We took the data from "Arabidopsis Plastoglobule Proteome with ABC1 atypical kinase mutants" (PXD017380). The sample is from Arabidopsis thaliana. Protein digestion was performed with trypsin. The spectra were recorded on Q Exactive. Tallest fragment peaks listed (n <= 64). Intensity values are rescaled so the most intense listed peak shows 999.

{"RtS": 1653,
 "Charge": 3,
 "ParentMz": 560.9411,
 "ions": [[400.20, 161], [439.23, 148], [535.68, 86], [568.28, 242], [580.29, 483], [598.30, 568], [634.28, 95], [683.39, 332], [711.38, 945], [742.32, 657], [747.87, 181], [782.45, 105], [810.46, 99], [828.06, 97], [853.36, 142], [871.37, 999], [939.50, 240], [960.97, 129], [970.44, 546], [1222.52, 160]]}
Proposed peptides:
- RGEGPTLVEC(+71.04)ETYR (fairly confident, 90%)
Error: +4.6 ppm
Bond coverage: 7 of 13
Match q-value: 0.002
Measured neutral mass: 1679.801 Da
Order not fixed by the main ion series: R1-G4, P5-T6, T12-R14
Peaks accounted for:
b4 400.20
y3 439.23
y4 568.28
b6-H2O 580.29
b6 598.30
a7 683.39
b7 711.38
y5 742.32
b8 810.46
y6-H2O 853.36
y6 871.37
b9 939.50
y7 970.44